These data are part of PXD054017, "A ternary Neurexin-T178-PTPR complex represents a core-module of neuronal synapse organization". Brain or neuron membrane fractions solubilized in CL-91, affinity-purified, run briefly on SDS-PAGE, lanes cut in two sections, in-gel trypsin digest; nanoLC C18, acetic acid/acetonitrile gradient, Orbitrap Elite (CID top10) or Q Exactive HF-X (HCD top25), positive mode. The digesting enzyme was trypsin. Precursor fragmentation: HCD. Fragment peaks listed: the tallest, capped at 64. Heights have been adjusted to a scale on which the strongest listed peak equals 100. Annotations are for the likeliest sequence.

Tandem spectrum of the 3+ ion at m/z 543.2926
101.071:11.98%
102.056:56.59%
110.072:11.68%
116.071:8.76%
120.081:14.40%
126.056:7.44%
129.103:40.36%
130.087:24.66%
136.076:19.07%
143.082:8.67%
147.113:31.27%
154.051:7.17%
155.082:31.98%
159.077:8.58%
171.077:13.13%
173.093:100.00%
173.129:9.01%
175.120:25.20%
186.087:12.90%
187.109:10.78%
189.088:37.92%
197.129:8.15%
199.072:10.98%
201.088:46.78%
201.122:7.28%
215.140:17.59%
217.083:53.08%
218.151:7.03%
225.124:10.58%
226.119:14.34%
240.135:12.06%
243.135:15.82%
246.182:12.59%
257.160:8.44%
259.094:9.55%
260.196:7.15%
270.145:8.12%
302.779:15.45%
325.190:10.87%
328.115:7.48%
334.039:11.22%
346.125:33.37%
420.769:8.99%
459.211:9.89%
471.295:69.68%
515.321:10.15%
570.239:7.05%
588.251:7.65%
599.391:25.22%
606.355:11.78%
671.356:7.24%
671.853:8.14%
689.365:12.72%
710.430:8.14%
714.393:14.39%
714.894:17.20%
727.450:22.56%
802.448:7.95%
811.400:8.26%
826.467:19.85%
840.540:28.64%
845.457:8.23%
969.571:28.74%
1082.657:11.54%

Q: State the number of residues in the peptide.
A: 14 residues.

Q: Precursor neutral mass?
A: The neutral mass is 1626.856 Da, from (m/z − 1.00728) × 3.

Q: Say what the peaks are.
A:
* 147.113 = y_1
* 246.182 = y_2
* 471.295 = y_4
* 599.391 = y_5
* 727.450 = y_6
* 840.540 = y_7
* 420.769 = y_7 2+
* 969.571 = y_8
* 1082.657 = y_9
* 606.355 = y_10 2+
* 714.393 = y_12 2+
* 201.088 = b_2
* 129.103 = y_1-H2O
* 130.087 = y_1-NH3
* 173.093 = a_2
* 325.190 = int. PQV
* 328.115 = int. ESE-H2O
* 346.125 = int. ESE
* 459.211 = int. SEEL
* 101.071 = imm. Q
* 102.056 = imm. E
* 714.894 = y_12 2+ M+1

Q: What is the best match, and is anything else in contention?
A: AESEELEIQKPQVK (99%)

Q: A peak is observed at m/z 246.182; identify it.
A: Peak m/z 246.182 -> y_2: the last 2 residues (VK), charge 1+.

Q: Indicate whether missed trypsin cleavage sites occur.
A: None were missed.

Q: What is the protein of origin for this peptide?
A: SRC kinase signaling inhibitor 1 (Srcin1, Q9QXY2, Rattus norvegicus), residues 1075 to 1088.

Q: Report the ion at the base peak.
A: The peak at m/z 173.093 is a_2: the first 2 residues (AE), charge 1+, minus CO.